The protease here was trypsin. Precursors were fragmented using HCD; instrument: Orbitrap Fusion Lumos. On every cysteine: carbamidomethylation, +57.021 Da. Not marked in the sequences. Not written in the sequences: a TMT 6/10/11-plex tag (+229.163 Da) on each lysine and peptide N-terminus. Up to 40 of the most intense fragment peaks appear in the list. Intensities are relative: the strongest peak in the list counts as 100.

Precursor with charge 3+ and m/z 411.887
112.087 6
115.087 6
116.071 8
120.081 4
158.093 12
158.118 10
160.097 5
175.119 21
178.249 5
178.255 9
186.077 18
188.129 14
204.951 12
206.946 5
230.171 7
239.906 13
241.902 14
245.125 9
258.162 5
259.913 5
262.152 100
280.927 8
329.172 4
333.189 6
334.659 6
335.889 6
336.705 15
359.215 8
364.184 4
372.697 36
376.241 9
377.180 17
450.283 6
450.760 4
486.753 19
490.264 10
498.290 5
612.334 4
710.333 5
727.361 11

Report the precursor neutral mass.
First m/z − 1.00728, then × 3: 1232.639 Da.

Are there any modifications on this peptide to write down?
No, there is none to report.

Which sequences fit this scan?
ERNDLDSR - 0.99

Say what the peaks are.
112.087 [imm R-NH3], 158.093 [y1-NH3], 175.119 [y1], 230.171 [tag ion], 245.125 [y2-NH3], 258.162 [b2 2+], 262.152 [y2], 359.215 [b1], 364.184 [b4-NH3 2+], 372.697 [b4 2+], 377.180 [y3], 486.753 [b6 2+], 490.264 [y4], 498.290 [b2-NH3], 612.334 [b3-NH3], 727.361 [b4-NH3]

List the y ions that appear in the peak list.
y1, y2, y3 and y4.

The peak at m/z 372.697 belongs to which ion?
mz=372.697; ion=b4 2+; description=the first 4 residues (ERND), charge 2+

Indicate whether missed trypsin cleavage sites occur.
The chain stayed uncut after R2, which makes 1.